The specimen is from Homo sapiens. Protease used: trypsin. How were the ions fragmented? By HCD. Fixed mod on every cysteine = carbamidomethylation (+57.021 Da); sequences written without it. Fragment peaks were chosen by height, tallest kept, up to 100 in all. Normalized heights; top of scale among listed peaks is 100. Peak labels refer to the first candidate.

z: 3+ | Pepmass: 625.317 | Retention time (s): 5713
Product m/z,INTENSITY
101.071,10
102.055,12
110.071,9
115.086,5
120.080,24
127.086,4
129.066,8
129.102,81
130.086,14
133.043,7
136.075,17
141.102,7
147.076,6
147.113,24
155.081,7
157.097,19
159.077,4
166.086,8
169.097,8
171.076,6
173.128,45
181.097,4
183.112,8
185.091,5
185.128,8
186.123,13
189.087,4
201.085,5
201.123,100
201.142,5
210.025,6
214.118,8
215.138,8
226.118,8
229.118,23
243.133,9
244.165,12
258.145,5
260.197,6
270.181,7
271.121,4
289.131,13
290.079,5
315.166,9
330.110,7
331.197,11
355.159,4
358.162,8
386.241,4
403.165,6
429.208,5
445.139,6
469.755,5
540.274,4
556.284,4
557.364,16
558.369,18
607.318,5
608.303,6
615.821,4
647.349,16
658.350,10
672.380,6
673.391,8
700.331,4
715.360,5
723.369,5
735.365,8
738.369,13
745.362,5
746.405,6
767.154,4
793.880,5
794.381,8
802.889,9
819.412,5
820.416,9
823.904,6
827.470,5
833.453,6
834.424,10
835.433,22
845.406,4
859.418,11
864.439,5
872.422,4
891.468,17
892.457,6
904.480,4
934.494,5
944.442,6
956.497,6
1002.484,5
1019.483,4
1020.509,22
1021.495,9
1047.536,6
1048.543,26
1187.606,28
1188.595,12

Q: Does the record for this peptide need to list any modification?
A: No, none.

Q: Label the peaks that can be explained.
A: 101.071 imm Q, 102.055 imm E, 120.080 imm F, 129.102 a2, 130.086 y1-17, 133.043 imm C(cam), 147.113 y1, 157.097 b2, 244.165 y2, 258.145 internal-ASV, 270.181 b3, 355.159 internal-PGEA, 403.165 internal-LEC, 647.349 y5, 658.350 y12^2, 738.369 y13^2, 746.405 y6, 793.880 y14-18^2, 794.381 y14-17^2, 802.889 y14^2, 833.453 y7, 859.418 y15^2, 904.480 y8, 1187.606 y11

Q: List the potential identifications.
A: GVLECKPGEASVFQQPK
Confidence in the match: 99%
Close rivals: none close

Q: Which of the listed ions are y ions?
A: y1, y2, y5, y6, y7, y8, y11, y12, y13, y14 and y15.